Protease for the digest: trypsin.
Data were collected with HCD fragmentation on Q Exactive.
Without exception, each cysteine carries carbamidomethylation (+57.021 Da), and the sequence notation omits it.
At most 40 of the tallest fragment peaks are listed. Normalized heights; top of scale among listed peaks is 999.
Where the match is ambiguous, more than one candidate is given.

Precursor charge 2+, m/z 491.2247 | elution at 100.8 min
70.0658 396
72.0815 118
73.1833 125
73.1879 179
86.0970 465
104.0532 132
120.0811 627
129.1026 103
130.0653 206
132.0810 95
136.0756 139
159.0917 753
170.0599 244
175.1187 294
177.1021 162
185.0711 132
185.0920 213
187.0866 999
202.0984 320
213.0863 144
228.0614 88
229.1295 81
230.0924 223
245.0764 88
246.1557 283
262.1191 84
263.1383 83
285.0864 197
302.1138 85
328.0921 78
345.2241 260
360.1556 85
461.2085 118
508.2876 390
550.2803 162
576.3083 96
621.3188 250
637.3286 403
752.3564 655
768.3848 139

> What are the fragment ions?
* 175.12 = y1 +R
* 246.16 = y2 +A
* 345.22 = y3 +V
* 508.29 = y4 +Y
* 637.33 = y5 +E
* 752.36 = y6 +D
* 230.09 = b1 +(carb)-W
* 229.13 = y2-NH3
* 202.10 = a1
* 245.08 = DE internal
* 263.14 = YV internal
* 72.08 = imm. V
* 136.08 = imm. Y
* 159.09 = imm. W

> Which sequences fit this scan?
  (carb)-WDEYVAR (0.85)